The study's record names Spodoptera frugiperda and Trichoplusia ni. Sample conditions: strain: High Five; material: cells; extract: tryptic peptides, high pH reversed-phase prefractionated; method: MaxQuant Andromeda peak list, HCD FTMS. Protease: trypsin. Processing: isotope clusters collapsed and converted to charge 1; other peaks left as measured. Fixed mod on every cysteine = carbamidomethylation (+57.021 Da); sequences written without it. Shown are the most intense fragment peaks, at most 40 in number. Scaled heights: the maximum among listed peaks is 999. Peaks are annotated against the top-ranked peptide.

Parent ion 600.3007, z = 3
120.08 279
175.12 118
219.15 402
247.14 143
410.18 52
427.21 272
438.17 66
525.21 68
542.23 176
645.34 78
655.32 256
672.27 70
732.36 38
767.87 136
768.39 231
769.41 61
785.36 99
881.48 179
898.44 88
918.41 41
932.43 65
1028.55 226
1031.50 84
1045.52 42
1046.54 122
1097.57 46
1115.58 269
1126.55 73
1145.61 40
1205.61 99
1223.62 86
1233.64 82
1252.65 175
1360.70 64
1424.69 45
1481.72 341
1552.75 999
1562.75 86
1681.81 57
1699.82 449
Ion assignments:
- y1 +R, 175.12
- y3 +HD, 427.21
- y4 +D, 542.23
- y5 +I, 655.32
- y6 +I, 768.39
- y7 +L, 881.48
- y8 +F, 1028.55
- y9 +S, 1115.58
- y10 +H, 1252.65
- y12 +GD, 1424.69
- y13 +G, 1481.72
- y14 +A, 1552.75
- y15 +F, 1699.82
- b2 +VF, 247.14
- b9, 918.41
- b10 +L, 1031.50
- y3-NH3, 410.18
- y4-NH3, 525.21
- y9-H2O, 1097.57
- y13-H2O²⁺, 732.36
- y14-H2O²⁺, 767.87
- y15-H2O, 1681.81
- a2, 219.15
- F immonium, 120.08
Suggested sequence: VFAGGDHSFLIIDHDR (99%)
Matched intensity: 81%
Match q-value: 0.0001